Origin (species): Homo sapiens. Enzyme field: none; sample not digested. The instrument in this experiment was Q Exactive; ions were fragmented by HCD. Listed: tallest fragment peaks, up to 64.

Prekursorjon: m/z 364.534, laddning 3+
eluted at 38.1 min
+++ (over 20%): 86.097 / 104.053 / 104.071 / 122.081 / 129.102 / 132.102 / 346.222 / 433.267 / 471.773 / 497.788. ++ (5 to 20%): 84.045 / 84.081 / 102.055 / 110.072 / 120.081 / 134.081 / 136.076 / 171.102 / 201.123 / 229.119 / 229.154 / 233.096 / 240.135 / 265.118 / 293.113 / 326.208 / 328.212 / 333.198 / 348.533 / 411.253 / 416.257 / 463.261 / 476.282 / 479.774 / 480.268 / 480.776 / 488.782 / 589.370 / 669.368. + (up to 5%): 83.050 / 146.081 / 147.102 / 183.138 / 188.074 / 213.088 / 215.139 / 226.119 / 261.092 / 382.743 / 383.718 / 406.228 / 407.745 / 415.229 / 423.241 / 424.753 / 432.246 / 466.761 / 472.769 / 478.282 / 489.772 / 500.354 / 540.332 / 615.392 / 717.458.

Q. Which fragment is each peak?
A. y_1 (132.102), y_4 (476.282), y_5 (589.370), y_6 (717.458), y_7^2 (416.257), y_8^2 (480.776), b_2 (261.092), y_2-H2O (215.139), y_7-NH3^2 (407.745), y_8-H2O^2 (471.773), a_2 (233.096), immonium E-H2O (84.045), immonium K-NH3 (84.081), immonium L/I (86.097), immonium E (102.055), immonium M (104.053)

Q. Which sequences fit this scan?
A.
- MENKIRSTL (99%)

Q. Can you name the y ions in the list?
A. y1, y4, y5, y6, y7 and y8.